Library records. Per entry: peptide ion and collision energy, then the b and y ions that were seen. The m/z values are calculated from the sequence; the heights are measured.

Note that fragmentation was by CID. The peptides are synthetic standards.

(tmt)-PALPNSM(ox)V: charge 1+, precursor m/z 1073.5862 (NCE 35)
398.2601 / 26 <b2>
511.3441 / 100 <b3>
563.2494 / 14 <y5>
608.3969 / 3 <b4>
676.3334 / 12 <y6>
722.4398 / 9 <b5>
809.4719 / 18 <b6>
956.5073 / 37 <b7>

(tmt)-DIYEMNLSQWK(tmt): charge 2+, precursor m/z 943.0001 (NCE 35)
345.1971 / 62 <b1>
376.2757 / 43 <y1>
445.7685 / 1 <y5++>
458.2812 / 43 <b2>
562.3550 / 72 <y2>
568.3102 / 1 <y7++>
621.3445 / 46 <b3>
632.8315 / 1 <y8++>
690.4136 / 30 <y3>
714.3632 / 1 <y9++>
750.3871 / 98 <b4>
777.4457 / 100 <y4>
881.4276 / 47 <b5>
890.5297 / 41 <y5>
995.4705 / 65 <b6>
1004.5726 / 53 <y6>
1108.5546 / 70 <b7>
1135.6132 / 85 <y7>
1195.5867 / 26 <b8>
1264.6558 / 49 <y8>
1323.6453 / 37 <b9>
1427.7190 / 72 <y9>
1509.7245 / 30 <b10>
1540.8031 / 39 <y10>

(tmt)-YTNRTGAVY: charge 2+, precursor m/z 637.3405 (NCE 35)
182.0812 / 1 <y1>
281.1496 / 4 <y2>
352.1867 / 2 <y3>
382.7163 / 10 <b4++>
393.2336 / 9 <b1>
433.2401 / 4 <b5++>
461.7508 / 14 <b6++>
494.2812 / 5 <b2>
497.2694 / 48 <b7++>
510.2558 / 3 <y5>
546.8036 / 100 <b8++>
608.3242 / 6 <b3>
666.3569 / 2 <y6>
764.4252 / 3 <b4>
780.3999 / 5 <y7>
881.4476 / 22 <y8>
922.4944 / 2 <b6>
993.5315 / 8 <b7>
1092.6000 / 4 <b8>

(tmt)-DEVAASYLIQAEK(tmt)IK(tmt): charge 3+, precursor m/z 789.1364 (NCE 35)
345.1971 / 12 <b1>
376.2757 / 70 <y1>
423.8125 / 22 <y3++>
474.2397 / 48 <b2>
488.3338 / 8 <y4++>
489.3598 / 68 <y2>
523.8524 / 14 <y5++>
573.3082 / 28 <b3>
587.8817 / 18 <y6++>
644.3453 / 62 <b4>
700.9657 / 18 <y8++>
715.3824 / 28 <b5>
782.4974 / 8 <y9++>
802.4144 / 18 <b6>
826.0134 / 26 <y10++>
846.6177 / 38 <y3>
861.5319 / 20 <y11++>
897.0505 / 26 <y12++>
939.0247 / 100 <b13++>
946.5847 / 36 <y13++>
965.4777 / 32 <b7>
975.6603 / 32 <y4>
995.5667 / 54 <b14++>
1011.1060 / 26 <y14++>
1046.6974 / 38 <y5>
1078.5618 / 34 <b8>
1174.7560 / 26 <y6>
1191.6459 / 20 <b9>
1287.8401 / 10 <y7>
1319.7045 / 10 <b10>
1390.7416 / 4 <b11>
1400.9241 / 4 <y8>
1519.7842 / 6 <b12>
1722.0565 / 4 <y11>

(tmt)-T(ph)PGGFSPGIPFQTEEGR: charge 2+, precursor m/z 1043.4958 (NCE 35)
361.1830 / 3 <y3>
411.1842 / 31 <b1>
490.2256 / 1 <y4>
565.2584 / 4 <b3>
591.2733 / 3 <y5>
615.8093 / 2 <y11++>
622.2799 / 5 <b4>
659.3253 / 2 <y12++>
719.3318 / 4 <y6>
732.8595 / 3 <y13++>
769.3483 / 12 <b5>
838.4073 / 33 <y16++>
856.3804 / 9 <b6>
866.4003 / 1 <y7>
953.4331 / 8 <b7>
963.4531 / 88 <y8>
1010.4546 / 15 <b8>
1076.5371 / 6 <y9>
1123.5387 / 31 <b9>
1133.5586 / 13 <y10>
1220.5914 / 1 <b10>
1230.6113 / 54 <y11>
1317.6433 / 22 <y12>
1367.6598 / 3 <b11>
1464.7118 / 6 <y13>
1495.7184 / 2 <b12>
1521.7333 / 8 <y14>
1578.7546 / 2 <y15>
1675.8075 / 100 <y16>
1725.8087 / 2 <b14>
1854.8513 / 2 <b15>
1911.8727 / 2 <b16>

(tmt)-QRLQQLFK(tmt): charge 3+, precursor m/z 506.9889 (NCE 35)
257.6686 / 11 <b2++>
314.2106 / 5 <b3++>
318.7177 / 4 <y3++>
358.2288 / 5 <b1>
376.2757 / 53 <y1>
378.2399 / 14 <b4++>
442.2692 / 32 <b5++>
446.7763 / 11 <y5++>
498.8112 / 30 <b6++>
514.3299 / 4 <b2>
523.3442 / 100 <y2>
572.3455 / 23 <b7++>
581.3689 / 18 <y7++>
627.4139 / 4 <b3>
636.4282 / 33 <y3>
755.4725 / 7 <b4>
764.4868 / 12 <y4>
883.5311 / 4 <b5>
892.5453 / 4 <y5>
996.6152 / 4 <b6>
1005.6295 / 4 <y6>
1143.6836 / 2 <b7>

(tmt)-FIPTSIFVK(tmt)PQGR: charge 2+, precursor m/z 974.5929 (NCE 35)
377.2386 / 27 <b1>
457.2518 / 9 <y4>
490.3227 / 35 <b2>
688.4232 / 2 <b4>
729.9351 / 14 <y11++>
746.4706 / 5 <b9++>
775.4551 / 4 <b5>
786.4772 / 11 <y12++>
814.5096 / 8 <y5>
859.0263 / 3 <b11++>
887.5370 / 10 <b12++>
888.5392 / 7 <b6>
913.5781 / 5 <y6>
1035.6077 / 4 <b7>
1060.6465 / 12 <y7>
1134.6760 / 7 <b8>
1173.7306 / 4 <y8>
1260.7626 / 5 <y9>
1361.8103 / 3 <y10>
1458.8630 / 100 <y11>
1491.9340 / 13 <b9>
1571.9470 / 12 <y12>
1774.0668 / 11 <b12>

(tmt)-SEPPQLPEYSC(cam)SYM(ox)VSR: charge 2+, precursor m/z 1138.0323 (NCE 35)
317.2022 / 1 <b1>
446.2448 / 100 <b2>
543.2976 / 6 <b3>
640.3503 / 1 <b4>
697.7894 / 2 <y11++>
754.3314 / 2 <y12++>
758.3502 / 4 <y6>
768.4089 / 35 <b5>
866.8871 / 3 <y14++>
881.4930 / 85 <b6>
915.4135 / 93 <y15++>
918.3808 / 6 <y7>
978.5458 / 2 <b7>
979.9348 / 3 <y16++>
1005.4128 / 12 <y8>
1107.5884 / 43 <b8>
1168.4762 / 18 <y9>
1270.6517 / 11 <b9>
1297.5188 / 3 <y10>
1357.6837 / 7 <b10>
1394.5715 / 76 <y11>
1507.6555 / 7 <y12>
1517.7144 / 6 <b11>
1604.7463 / 2 <b12>
1635.7141 / 2 <y13>
1732.7670 / 6 <y14>
1767.8097 / 11 <b13>
1829.8197 / 76 <y15>
1958.8623 / 1 <y16>

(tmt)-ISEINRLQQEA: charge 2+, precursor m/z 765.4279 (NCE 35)
343.2543 / 7 <b1>
372.7036 / 2 <y6++>
429.7250 / 2 <y7++>
430.2863 / 4 <b2>
471.7821 / 5 <b6++>
486.2671 / 2 <y8++>
528.3242 / 3 <b7++>
550.7884 / 3 <y9++>
559.3289 / 11 <b3>
588.2988 / 3 <y5>
592.3535 / 12 <b8++>
594.3044 / 2 <y10++>
656.3828 / 19 <b9++>
672.4130 / 19 <b4>
720.9041 / 100 <b10++>
744.3999 / 20 <y6>
786.4559 / 5 <b5>
858.4428 / 6 <y7>
942.5570 / 6 <b6>
971.5269 / 10 <y8>
1055.6411 / 4 <b7>
1100.5695 / 5 <y9>
1183.6996 / 4 <b8>
1187.6014 / 20 <y10>
1311.7582 / 1 <b9>

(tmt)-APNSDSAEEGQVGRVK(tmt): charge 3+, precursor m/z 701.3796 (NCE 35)
301.2073 / 29 <b1>
316.2263 / 1 <y3++>
344.7370 / 2 <y4++>
376.2757 / 19 <y1>
394.2712 / 2 <y5++>
458.3005 / 2 <y6++>
475.3441 / 13 <y2>
486.8112 / 77 <y7++>
512.3030 / 5 <b3>
551.3325 / 63 <y8++>
599.3350 / 4 <b4>
615.8538 / 6 <y9++>
631.4453 / 2 <y3>
651.3724 / 7 <y10++>
688.4667 / 9 <y4>
694.8884 / 25 <y11++>
714.3620 / 44 <b5>
752.4019 / 4 <y12++>
787.5352 / 7 <y5>
795.9179 / 8 <y13++>
801.3940 / 6 <b6>
814.3973 / 17 <b14++>
852.9393 / 9 <y14++>
863.9315 / 7 <b15++>
872.4312 / 13 <b7>
901.4657 / 100 <y15++>
915.5937 / 2 <y6>
972.6152 / 56 <y7>
1001.4737 / 19 <b8>
1101.6577 / 3 <y8>
1130.5164 / 17 <b9>
1187.5377 / 2 <b10>
1230.7003 / 3 <y9>
1315.5963 / 2 <b11>
1388.7695 / 2 <y11>

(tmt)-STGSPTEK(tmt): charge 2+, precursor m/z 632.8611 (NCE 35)
317.2022 / 32 <b1>
352.2130 / 1 <y4++>
376.2757 / 74 <y1>
395.7290 / 1 <y5++>
418.2499 / 21 <b2>
474.7636 / 5 <y7++>
475.2714 / 21 <b3>
505.3183 / 20 <y2>
562.3034 / 80 <b4>
606.3660 / 22 <y3>
659.3562 / 3 <b5>
703.4188 / 100 <y4>
760.4039 / 14 <b6>
790.4508 / 28 <y5>
847.4723 / 44 <y6>
889.4465 / 55 <b7>
948.5200 / 43 <y7>

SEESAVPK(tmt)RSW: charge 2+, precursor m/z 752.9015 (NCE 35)
217.0819 / 2 <b2>
292.1292 / 3 <y2>
346.1245 / 5 <b3>
433.1565 / 7 <b4>
448.2303 / 5 <y3>
451.7741 / 29 <y5++>
501.3083 / 9 <y6++>
504.1936 / 7 <b5>
529.2900 / 2 <b8++>
536.8269 / 8 <y7++>
580.3429 / 72 <y8++>
603.2620 / 7 <b6>
607.3406 / 21 <b9++>
644.8642 / 100 <y9++>
650.8566 / 32 <b10++>
700.3148 / 8 <b7>
709.3855 / 22 <y10++>
805.4882 / 3 <y4>
902.5410 / 77 <y5>
1001.6094 / 11 <y6>
1057.5728 / 3 <b8>
1072.6465 / 4 <y7>
1159.6785 / 4 <y8>
1288.7211 / 4 <y9>